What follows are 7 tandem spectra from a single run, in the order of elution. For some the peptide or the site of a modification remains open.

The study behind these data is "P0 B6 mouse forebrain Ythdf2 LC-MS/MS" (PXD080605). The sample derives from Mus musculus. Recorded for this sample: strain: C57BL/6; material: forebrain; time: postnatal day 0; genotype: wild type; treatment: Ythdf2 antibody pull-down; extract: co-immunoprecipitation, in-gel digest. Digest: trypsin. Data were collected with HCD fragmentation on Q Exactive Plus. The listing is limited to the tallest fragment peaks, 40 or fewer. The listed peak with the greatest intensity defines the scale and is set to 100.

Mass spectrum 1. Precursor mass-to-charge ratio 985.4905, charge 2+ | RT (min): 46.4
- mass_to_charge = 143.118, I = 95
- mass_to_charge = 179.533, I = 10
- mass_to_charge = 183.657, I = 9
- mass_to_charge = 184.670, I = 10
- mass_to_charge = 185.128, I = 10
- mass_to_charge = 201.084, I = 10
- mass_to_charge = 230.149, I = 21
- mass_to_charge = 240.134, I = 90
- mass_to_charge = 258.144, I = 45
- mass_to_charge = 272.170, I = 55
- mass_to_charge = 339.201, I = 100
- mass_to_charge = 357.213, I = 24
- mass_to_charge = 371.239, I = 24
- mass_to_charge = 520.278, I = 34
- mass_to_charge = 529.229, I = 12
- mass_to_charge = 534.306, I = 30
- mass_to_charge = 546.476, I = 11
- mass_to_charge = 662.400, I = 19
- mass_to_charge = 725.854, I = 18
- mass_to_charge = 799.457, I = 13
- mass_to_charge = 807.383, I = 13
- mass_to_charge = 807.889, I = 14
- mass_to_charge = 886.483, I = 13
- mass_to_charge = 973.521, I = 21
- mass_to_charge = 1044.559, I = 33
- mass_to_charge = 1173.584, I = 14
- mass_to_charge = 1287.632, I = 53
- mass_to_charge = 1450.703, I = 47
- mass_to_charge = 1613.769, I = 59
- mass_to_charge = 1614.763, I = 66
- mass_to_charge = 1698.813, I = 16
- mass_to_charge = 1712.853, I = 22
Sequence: [Carbamidomethyl]-ISVYYNEASSHKYVPR
Chance of being right: 0.70
Precursor neutral mass: 1968.966 Da
Peak identities:
m/z 143.118: a(1)
m/z 230.149: a(2)
m/z 240.134: b(2)-H2O
m/z 258.144: b(2)
m/z 272.170: y(2)
m/z 339.201: b(3)-H2O
m/z 357.213: b(3)
m/z 371.239: y(3)
m/z 520.278: b(4)
m/z 534.306: y(4)
m/z 662.400: y(5)
m/z 725.854: y(12)++
m/z 799.457: y(6)
m/z 807.383: y(13)++
m/z 807.889: y(13)++ 13C
m/z 886.483: y(7)
m/z 973.521: y(8)
m/z 1044.559: y(9)
m/z 1173.584: y(10)
m/z 1287.632: y(11)
m/z 1450.703: y(12)
m/z 1613.769: y(13)
m/z 1614.763: y(13) 13C
m/z 1698.813: b(14)
m/z 1712.853: y(14)

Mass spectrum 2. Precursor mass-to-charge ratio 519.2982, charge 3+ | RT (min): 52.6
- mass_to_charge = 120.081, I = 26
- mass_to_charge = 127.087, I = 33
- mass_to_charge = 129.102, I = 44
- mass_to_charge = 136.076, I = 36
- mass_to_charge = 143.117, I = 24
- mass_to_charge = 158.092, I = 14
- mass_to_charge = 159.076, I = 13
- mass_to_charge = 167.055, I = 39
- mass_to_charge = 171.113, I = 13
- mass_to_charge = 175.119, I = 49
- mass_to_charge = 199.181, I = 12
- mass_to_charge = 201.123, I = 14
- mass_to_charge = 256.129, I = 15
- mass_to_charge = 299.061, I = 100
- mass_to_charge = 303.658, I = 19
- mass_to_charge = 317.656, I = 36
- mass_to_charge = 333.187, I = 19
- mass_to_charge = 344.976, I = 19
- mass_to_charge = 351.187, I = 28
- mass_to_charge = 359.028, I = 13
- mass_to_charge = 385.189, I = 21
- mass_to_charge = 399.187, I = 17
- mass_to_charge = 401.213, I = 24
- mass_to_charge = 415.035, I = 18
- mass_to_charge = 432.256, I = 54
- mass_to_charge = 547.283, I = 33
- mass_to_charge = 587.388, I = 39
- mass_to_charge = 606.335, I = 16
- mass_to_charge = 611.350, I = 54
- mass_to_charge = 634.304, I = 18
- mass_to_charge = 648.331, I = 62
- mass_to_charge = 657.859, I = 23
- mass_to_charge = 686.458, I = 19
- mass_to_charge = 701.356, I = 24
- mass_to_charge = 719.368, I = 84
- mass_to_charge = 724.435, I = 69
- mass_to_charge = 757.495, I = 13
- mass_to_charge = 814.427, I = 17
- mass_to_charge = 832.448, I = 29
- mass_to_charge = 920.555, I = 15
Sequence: [Carbamidomethyl]-SGKAPILIATDVASR
Chance of being right: 0.65
Other contenders: SGK[Carbamidomethyl]APILIATDVASR - 0.05
Too few site-determining ions to place the modification firmly.
Precursor neutral mass: 1554.873 Da
Peak identities for the first candidate:
m/z 143.117: int VA-CO
m/z 158.092: y(1)-NH3
m/z 159.076: int AS
m/z 171.113: int VA
m/z 175.119: y(1)
m/z 333.187: y(3)
m/z 401.213: b(4)
m/z 432.256: y(4)
m/z 547.283: y(5)
m/z 611.350: b(6)
m/z 648.331: y(6)
m/z 701.356: y(7)-H2O
m/z 719.368: y(7)
m/z 724.435: b(7)
m/z 832.448: y(8)

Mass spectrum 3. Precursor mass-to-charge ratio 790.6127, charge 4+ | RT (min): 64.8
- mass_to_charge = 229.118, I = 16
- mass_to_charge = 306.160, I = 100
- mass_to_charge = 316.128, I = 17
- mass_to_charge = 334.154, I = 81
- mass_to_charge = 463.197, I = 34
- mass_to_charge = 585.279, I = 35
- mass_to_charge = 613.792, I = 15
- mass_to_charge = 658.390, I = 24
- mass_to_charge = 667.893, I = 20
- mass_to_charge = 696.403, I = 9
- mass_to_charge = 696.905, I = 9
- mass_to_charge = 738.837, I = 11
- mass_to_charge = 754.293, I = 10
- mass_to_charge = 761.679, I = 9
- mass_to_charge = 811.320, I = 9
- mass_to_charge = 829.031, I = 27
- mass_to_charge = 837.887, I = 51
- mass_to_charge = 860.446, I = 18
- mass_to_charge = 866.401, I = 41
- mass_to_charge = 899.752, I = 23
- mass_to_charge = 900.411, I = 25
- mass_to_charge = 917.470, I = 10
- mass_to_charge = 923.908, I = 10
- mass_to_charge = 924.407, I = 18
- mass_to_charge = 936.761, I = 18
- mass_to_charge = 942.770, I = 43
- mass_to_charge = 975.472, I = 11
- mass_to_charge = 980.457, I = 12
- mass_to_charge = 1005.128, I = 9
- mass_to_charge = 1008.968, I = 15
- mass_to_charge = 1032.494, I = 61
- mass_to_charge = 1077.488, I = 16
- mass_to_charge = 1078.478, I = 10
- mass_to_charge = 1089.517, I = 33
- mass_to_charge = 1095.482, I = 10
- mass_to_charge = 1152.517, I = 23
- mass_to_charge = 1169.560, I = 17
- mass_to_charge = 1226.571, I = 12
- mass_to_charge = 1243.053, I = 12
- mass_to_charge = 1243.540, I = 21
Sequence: FWEVISDEHGID[Carbamidomethyl]PTGSYHGDSDLQLER
Chance of being right: 0.35
Other contenders: FWEVISDEHGIDPTGSYH[Carbamidomethyl]GDSDLQLER - 0.30
Too few site-determining ions to place the modification firmly.
Precursor neutral mass: 3158.422 Da
Peak identities for the first candidate:
m/z 229.118: int EV
m/z 306.160: a(2)
m/z 316.128: int WE
m/z 334.154: b(2)
m/z 463.197: b(3)
m/z 585.279: y(10)++
m/z 658.390: y(5)
m/z 738.837: y(13)++
m/z 761.679: y(20)+++
m/z 829.031: y(22)+++
m/z 837.887: y(15)++
m/z 860.446: y(7)
m/z 899.752: y(24)+++
m/z 923.908: y(16)++
m/z 924.407: y(16)++ 13C
m/z 942.770: y(25)+++
m/z 975.472: y(8)
m/z 980.457: y(17)++
m/z 1008.968: y(18)++
m/z 1032.494: y(9)
m/z 1077.488: y(19)++
m/z 1152.517: y(10)-NH3
m/z 1169.560: y(10)
m/z 1243.053: y(22)++

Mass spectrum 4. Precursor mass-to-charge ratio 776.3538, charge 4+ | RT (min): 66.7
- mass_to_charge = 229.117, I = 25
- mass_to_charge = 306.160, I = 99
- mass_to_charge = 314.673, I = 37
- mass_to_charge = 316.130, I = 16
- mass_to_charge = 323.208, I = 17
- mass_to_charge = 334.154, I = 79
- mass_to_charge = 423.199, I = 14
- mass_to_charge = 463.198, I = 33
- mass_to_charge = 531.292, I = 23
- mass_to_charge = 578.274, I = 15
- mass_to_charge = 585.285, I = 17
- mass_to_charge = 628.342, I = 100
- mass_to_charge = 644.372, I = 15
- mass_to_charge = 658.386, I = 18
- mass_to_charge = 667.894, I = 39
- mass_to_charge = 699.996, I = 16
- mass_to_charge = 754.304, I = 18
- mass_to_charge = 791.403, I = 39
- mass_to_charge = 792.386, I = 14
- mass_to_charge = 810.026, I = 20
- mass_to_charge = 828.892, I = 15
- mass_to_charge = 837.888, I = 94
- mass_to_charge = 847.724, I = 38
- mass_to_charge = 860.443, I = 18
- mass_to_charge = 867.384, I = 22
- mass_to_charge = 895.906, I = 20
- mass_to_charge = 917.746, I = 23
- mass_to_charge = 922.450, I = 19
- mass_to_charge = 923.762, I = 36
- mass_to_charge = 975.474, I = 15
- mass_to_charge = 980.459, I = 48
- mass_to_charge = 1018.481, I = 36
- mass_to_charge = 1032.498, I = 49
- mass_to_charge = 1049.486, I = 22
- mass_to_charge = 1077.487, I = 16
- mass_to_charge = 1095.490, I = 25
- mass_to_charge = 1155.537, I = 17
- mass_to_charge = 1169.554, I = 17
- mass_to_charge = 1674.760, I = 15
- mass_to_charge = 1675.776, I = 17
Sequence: FWEVISDEHGIDPTGSYHGDSDLQLER
Chance of being right: 0.80
Other contenders: FWEVISDEHGIDPTGTYHGDSDLQLDR - 0.10
Precursor neutral mass: 3101.386 Da
Peak identities for the first candidate:
m/z 229.117: int EV
m/z 306.160: a(2)
m/z 316.130: int WE
m/z 334.154: b(2)
m/z 423.199: int HGID
m/z 463.198: b(3)
m/z 585.285: y(10)++
m/z 658.386: y(5)
m/z 810.026: y(22)+++
m/z 828.892: y(15)-H2O++
m/z 837.888: y(15)++
m/z 847.724: y(23)+++
m/z 860.443: y(7)
m/z 923.762: y(25)+++
m/z 975.474: y(8)
m/z 980.459: y(18)++
m/z 1032.498: y(9)
m/z 1169.554: y(10)
m/z 1674.760: y(15)
m/z 1675.776: y(15) 13C

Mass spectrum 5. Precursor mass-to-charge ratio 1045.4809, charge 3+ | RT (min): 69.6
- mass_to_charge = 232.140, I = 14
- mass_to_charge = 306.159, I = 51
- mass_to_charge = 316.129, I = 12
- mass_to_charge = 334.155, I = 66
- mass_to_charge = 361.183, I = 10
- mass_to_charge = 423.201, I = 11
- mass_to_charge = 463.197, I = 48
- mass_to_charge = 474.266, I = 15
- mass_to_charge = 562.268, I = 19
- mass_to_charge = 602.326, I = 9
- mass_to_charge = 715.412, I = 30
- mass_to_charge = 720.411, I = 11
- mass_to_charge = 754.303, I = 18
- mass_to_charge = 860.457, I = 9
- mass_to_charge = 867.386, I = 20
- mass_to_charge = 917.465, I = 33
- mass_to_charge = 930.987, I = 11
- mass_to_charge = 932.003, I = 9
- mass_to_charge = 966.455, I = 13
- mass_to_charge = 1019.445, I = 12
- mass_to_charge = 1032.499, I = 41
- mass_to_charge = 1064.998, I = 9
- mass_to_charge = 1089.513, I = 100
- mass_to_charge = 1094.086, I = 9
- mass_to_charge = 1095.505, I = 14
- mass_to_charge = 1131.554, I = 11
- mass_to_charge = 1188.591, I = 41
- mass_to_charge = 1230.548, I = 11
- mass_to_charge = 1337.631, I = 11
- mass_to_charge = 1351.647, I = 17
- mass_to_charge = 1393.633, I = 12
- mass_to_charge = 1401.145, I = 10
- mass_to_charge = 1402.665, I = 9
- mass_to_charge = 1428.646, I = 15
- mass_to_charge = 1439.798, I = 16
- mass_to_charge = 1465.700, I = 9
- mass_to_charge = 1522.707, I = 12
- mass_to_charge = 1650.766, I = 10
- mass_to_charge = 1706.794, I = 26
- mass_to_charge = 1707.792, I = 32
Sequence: FWEVISDEHGIDPSGNYVGDSDLQLE[Carbamidomethyl]R
Chance of being right: 0.45
Precursor neutral mass: 3133.421 Da
Peak identities:
m/z 306.159: a(2)
m/z 316.129: int WE
m/z 334.155: b(2)
m/z 361.183: y(2)
m/z 423.201: int HGID
m/z 463.197: b(3)
m/z 474.266: y(3)
m/z 562.268: b(4)
m/z 602.326: y(4)
m/z 715.412: y(5)
m/z 917.465: y(7)
m/z 1032.499: y(8)
m/z 1064.998: y(19)++
m/z 1089.513: y(9)
m/z 1188.591: y(10)
m/z 1230.548: y(22)++
m/z 1351.647: y(11)
m/z 1401.145: y(25)++
m/z 1428.646: b(12)
m/z 1465.700: y(12)
m/z 1522.707: y(13)
m/z 1706.794: y(15)
m/z 1707.792: y(15) 13C

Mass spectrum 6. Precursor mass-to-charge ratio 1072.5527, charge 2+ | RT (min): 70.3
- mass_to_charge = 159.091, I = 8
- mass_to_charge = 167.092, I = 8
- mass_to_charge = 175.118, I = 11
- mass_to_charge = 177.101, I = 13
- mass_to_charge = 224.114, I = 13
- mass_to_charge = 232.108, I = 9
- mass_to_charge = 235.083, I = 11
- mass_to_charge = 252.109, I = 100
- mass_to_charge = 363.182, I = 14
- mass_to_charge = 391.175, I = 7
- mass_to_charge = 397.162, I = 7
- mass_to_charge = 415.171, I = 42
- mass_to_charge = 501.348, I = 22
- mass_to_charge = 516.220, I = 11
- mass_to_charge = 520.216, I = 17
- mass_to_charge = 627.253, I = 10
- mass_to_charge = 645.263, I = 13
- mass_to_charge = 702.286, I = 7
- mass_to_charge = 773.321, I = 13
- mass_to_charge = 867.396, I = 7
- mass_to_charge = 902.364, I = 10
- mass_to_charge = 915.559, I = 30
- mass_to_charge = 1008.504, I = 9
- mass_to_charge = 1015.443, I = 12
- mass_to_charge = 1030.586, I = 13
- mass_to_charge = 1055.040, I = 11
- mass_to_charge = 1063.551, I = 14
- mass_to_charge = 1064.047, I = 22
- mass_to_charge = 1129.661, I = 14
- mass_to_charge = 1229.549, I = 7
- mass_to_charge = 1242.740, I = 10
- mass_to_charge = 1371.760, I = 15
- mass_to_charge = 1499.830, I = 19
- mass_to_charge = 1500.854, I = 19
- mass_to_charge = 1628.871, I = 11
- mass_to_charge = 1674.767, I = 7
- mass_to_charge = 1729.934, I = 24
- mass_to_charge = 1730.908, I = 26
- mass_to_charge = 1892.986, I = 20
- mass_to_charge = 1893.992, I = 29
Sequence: [Carbamidomethyl]-GHYTEGAELVDSVLDVVRK
Chance of being right: 0.60
Other contenders: GH[Carbamidomethyl]YTEGAELVDSVLDVVRK - 0.10
Too few site-determining ions to place the modification firmly.
Precursor neutral mass: 2143.091 Da
Peak identities for the first candidate:
m/z 224.114: a(2)
m/z 252.109: b(2)
m/z 397.162: b(3)-H2O
m/z 415.171: b(3)
m/z 501.348: y(4)
m/z 516.220: b(4)
m/z 627.253: b(5)-H2O
m/z 645.263: b(5)
m/z 702.286: b(6)
m/z 773.321: b(7)
m/z 902.364: b(8)
m/z 915.559: y(8)
m/z 1015.443: b(9)
m/z 1030.586: y(9)
m/z 1063.551: precursor-H2O++
m/z 1064.047: precursor-NH3++
m/z 1129.661: y(10)
m/z 1229.549: b(11)
m/z 1242.740: y(11)
m/z 1499.830: y(14)
m/z 1628.871: y(15)
m/z 1729.934: y(16)
m/z 1892.986: y(17)
m/z 1893.992: y(17) 13C

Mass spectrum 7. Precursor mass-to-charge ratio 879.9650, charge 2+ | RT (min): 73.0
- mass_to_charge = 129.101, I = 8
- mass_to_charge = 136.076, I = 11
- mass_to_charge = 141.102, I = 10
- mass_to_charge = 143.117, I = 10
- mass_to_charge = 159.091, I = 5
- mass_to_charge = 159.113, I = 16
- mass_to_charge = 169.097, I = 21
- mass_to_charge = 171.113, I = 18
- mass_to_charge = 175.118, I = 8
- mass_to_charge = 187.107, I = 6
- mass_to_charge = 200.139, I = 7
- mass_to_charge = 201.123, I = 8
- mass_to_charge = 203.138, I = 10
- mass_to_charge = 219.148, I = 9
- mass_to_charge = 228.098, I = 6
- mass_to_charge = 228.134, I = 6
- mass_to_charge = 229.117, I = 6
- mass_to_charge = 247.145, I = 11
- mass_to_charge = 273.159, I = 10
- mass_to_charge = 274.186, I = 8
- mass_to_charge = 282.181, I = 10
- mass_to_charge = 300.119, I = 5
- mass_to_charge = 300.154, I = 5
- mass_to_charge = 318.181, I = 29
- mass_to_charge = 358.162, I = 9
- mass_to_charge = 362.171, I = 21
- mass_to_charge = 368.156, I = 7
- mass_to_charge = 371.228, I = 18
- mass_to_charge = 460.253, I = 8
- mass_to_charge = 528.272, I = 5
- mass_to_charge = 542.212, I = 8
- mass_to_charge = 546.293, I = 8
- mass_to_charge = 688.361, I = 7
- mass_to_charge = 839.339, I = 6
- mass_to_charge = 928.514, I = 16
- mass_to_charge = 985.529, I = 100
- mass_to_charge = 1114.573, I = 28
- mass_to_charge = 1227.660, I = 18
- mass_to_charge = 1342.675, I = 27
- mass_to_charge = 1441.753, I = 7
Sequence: AVFVDLEPTVIDE[Carbamidomethyl]VR
Chance of being right: 0.70
Precursor neutral mass: 1757.915 Da
Peak identities:
m/z 143.117: a(2)
m/z 171.113: b(2)
m/z 175.118: y(1)
m/z 201.123: int TV
m/z 219.148: int VF-CO
m/z 229.117: int DL
m/z 247.145: int VF
m/z 274.186: y(2)
m/z 318.181: b(3)
m/z 358.162: int DLE
m/z 362.171: int FVD
m/z 460.253: y(3)
m/z 688.361: y(5)
m/z 985.529: y(8)
m/z 1114.573: y(9)
m/z 1227.660: y(10)
m/z 1342.675: y(11)
m/z 1441.753: y(12)